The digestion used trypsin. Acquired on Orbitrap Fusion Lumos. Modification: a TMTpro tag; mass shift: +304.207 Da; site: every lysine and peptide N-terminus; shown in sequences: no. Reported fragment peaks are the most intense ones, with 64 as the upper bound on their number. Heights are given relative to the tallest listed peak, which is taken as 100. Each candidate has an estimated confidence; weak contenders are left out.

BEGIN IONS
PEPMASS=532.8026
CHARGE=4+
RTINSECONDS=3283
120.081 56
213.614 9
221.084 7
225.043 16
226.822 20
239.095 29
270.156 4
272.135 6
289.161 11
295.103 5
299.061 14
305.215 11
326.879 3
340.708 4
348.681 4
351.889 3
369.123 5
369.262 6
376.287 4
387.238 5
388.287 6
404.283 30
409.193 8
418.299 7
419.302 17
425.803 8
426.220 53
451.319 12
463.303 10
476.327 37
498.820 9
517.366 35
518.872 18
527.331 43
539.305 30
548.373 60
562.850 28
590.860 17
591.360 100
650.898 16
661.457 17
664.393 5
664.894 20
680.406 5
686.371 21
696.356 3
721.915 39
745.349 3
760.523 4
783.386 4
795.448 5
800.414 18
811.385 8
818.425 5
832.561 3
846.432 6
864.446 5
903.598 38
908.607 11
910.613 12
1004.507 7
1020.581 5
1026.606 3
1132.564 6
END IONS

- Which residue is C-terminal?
  Arginine (R)

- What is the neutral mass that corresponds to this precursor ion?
  M = (m/z − 1.00728) × 4 = 2127.181 Da.

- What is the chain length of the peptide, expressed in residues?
  14 residues.

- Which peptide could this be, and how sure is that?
  KTSAGAGFNFIHNR
Assignment confidence: firm
Alternative assignments: none

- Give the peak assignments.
  - immonium F, 120.081
- y3++, 213.614
- y4++, 270.156
- y2-NH3, 272.135
- y2, 289.161
- intact tag, 305.215
- b1++, 369.262
- y3-NH3, 409.193
- y3, 426.220
- b3++, 463.303
- b4++, 498.820
- b5++, 527.331
- y4, 539.305
- b6++, 562.850
- b7++, 591.360
- b8++, 664.894
- y5, 686.371
- b9++, 721.915
- y6-NH3, 783.386
- b10++, 795.448
- y6, 800.414
- y8, 1004.507
- y10, 1132.564

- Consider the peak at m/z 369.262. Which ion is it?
  It is b1++ at m/z 369.262: the first residue (K), charge 2+.

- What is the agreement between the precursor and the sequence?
  The expected m/z is 532.8031, making the error -1.0 ppm.